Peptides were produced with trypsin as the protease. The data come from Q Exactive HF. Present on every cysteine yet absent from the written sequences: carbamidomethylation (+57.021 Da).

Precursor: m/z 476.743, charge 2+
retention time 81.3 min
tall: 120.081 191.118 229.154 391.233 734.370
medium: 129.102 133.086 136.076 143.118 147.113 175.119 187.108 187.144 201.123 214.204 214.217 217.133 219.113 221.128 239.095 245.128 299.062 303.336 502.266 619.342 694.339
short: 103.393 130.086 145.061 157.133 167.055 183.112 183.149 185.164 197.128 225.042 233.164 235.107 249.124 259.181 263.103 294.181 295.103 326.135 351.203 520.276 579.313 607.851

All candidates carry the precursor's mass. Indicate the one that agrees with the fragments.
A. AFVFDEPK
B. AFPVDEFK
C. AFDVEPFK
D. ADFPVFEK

C fits best.

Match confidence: 0.99
Peak assignments:
- immonium F, 120.081
- y1-18, 129.102
- y1-17, 130.086
- y1, 147.113
- a2, 191.118
- int PF-28, 217.133
- b2, 219.113
- int FD-28, 235.107
- int PF, 245.128
- int FD, 263.103
- y2, 294.181
- y3, 391.233
- y4-18, 502.266
- y4, 520.276
- y5, 619.342
- y6, 734.370